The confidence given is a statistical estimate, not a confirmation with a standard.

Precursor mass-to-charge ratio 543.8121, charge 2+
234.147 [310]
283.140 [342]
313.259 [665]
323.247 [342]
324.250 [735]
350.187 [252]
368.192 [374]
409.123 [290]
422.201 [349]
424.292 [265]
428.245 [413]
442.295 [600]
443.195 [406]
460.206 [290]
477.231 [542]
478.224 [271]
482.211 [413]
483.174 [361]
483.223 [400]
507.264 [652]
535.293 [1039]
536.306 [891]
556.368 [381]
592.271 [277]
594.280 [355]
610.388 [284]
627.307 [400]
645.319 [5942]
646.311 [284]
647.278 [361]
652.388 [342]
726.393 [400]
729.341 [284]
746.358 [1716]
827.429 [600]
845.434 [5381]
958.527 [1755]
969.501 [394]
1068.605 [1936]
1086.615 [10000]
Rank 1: KIVTPANESK
Posterior probability: 99%
Calculated mass: 1085.6081 Da; Error: +1.4 ppm; Intensity explained: 74%; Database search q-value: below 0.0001; Organism: Flavobacterium johnsoniae; Measured neutral mass: 1085.610 Da; Residues whose order the peaks leave open: P5-A6, N7-E8, S9-K10
Labelled peaks:
1086.615  prec
645.319  y6
845.434  y8
958.527  y9
746.358  y7
535.293  prec-NH3(2+)
313.259  a3
442.295  b4
827.429  y8-H2O
477.231  y4
627.307  y6-H2O
283.140  internal PAN
323.247  b3-H2O
234.147  y2
460.206  y4-NH3
610.388  b6
729.341  y7-NH3
424.292  b4-H2O

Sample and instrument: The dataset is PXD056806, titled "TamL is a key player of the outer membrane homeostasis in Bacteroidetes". organism=Flavobacterium johnsoniae. Proteins were subjected to digestion with trypsin. Acquisition instrument: timsTOF Pro.